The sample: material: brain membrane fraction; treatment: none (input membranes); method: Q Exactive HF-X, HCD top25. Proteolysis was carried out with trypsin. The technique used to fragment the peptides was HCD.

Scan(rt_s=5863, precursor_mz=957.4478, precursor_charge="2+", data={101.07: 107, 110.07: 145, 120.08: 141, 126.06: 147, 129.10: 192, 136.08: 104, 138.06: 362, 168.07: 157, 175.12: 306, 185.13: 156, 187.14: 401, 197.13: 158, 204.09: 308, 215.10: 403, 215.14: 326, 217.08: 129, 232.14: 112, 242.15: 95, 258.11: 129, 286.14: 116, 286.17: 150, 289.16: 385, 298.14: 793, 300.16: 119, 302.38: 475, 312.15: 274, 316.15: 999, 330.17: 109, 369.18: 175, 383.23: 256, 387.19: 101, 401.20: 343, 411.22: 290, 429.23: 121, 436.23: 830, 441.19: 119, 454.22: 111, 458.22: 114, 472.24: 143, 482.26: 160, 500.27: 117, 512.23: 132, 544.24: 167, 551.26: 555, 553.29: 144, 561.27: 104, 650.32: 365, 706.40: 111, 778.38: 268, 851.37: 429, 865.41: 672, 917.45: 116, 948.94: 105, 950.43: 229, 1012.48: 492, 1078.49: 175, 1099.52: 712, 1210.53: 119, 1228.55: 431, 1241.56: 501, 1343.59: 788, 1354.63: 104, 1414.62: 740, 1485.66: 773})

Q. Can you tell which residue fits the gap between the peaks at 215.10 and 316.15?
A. Gap 101.05: threonine (T), residue mass 101.05.

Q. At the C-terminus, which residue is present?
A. Arginine [R].

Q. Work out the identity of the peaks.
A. y1 +R (175.12), y2 +G (232.14), y3 +G (289.16), y4 +F (436.23), y5 +D (551.26), y6 +V (650.32), y7 +Q (778.38), y8 +S (865.41), y9 +F (1012.48), y10 +S (1099.52), y11 +E (1228.55), y12 +D (1343.59), y13 +A (1414.62), y14 +A (1485.66), b2 +VD (215.10), b3 +T (316.15), b4 +I (429.23), b5 +A (500.27), b3-H2O (298.14), b4-H2O (411.22), b5-H2O (482.26), b6-H2O (553.29), parent-NH3++ (948.94), int IA (185.13), int TI-CO (187.14), int TI-H2O (197.13), int TI (215.14), int DT (217.08), int AAD (258.11), int TIA (286.17), int DTI-H2O (312.15), int DTI (330.17), int DTIA (401.20), Imm-Q (101.07), Imm-F (120.08)

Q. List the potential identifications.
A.
- VDTIAADESFSQVDFGGR (99%)

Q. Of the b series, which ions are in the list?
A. b2, b3, b4 and b5.

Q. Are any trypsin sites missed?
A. No.

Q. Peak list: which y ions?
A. y1, y2, y3, y4, y5, y6, y7, y8, y9, y10, y11, y12, y13 and y14.